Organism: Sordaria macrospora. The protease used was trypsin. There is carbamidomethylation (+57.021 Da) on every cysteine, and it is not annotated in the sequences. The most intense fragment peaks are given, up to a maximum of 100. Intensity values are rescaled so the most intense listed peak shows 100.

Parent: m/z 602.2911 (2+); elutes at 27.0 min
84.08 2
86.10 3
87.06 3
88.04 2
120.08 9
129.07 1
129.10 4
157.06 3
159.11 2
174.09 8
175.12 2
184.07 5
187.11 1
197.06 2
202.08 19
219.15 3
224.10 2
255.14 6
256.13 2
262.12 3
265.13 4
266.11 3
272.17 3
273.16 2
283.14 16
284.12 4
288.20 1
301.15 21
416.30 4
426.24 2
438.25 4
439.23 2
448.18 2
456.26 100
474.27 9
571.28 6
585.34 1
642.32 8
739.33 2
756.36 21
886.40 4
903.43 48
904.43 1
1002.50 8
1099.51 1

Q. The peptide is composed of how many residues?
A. The peptide has 11 residues.

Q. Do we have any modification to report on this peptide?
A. No, there is none to report.

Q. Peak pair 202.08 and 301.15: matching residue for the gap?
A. The gap is 99.07, which matches valine (V), residue mass 99.07.

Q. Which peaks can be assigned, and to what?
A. 456.26 y4, 903.43 y8, 756.36 y7, 301.15 b3, 202.08 b2, 283.14 b3-H2O, 120.08 Imm-F, 642.32 y6, 1002.50 y9, 174.09 a2, 255.14 y2-NH3, 571.28 y5, 184.07 b2-H2O, 438.25 y4-H2O, 284.12 b3-NH3, 886.40 y8-NH3, 272.17 y2, 262.12 FN internal, 87.06 a1, 273.16 a3, 175.12 y1, 439.23 y4-NH3, 88.04 Imm-D, 739.33 y7-NH3, 448.18 FNAD internal, 159.11 SV-CO internal, 187.11 SV internal

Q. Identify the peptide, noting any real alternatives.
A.
  NSVFNADPSPR 0.99

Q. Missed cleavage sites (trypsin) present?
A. Count: 0.

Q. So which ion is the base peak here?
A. m/z 456.26 is labelled y4, which refers to the last 4 residues (PSPR), charge 1+.